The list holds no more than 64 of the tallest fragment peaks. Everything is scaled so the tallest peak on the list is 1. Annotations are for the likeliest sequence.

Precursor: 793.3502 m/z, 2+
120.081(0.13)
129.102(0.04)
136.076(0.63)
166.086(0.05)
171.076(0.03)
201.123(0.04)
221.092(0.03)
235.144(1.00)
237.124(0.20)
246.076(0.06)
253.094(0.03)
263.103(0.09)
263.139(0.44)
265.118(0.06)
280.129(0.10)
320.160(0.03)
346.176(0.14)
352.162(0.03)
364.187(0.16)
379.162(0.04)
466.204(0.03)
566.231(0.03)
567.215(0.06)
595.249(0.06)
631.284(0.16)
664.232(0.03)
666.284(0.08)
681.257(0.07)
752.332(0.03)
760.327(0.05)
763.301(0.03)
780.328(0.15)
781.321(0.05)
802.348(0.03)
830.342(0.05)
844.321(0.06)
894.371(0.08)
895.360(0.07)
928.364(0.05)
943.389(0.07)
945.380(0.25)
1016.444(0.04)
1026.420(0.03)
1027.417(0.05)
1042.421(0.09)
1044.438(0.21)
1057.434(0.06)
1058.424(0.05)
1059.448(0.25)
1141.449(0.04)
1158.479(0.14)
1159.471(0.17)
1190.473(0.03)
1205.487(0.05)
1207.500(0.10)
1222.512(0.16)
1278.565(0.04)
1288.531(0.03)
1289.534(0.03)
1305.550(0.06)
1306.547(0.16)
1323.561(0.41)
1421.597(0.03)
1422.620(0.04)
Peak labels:
166.086,y1 +F
280.129,y2 +N
631.284,y5 +HDV
760.327,y6 +E
1059.448,y9 +NGQ
1222.512,y10 +Y
1323.561,y11 +T
1422.620,y12 +V
263.139,b2 +YV
364.187,b3 +T
1207.500,b10
263.103,y2-NH3
1042.421,y9-NH3
1205.487,y10-NH3
1305.550,y11-H2O
346.176,b3-H2O
1190.473,b10-NH3
595.249,b10-H2O²⁺
1289.534,b11-NH3
235.144,a2
201.123,int(VT)
237.124,int(TY-CO)
253.094,int(HD)
265.118,int(TY)
352.162,int(HDV)
379.162,int(TYN)
466.204,int(HDVN)
120.081,imm. F
136.076,imm. Y
Peptide matches:
- YVTYNGQEHDVNF (prob. 0.99)
Chemical formula: C71H96N18O24
Monoisotopic mass: 1584.6845 Da
Error: +0.9 ppm
Intensity explained: 66%
Measured neutral mass: 1584.686 Da
Order not shown by the fragments: N5-Q7, H9-D10

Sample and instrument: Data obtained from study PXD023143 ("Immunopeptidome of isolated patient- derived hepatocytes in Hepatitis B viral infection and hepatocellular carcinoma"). The sample was sourced from Homo sapiens. Conditions of this sample: extract: HLA-I bound peptides (immunoprecipitation). The analysis was done without digesting the sample with a protease. Fragmentation by HCD; spectra measured on Orbitrap Fusion Lumos.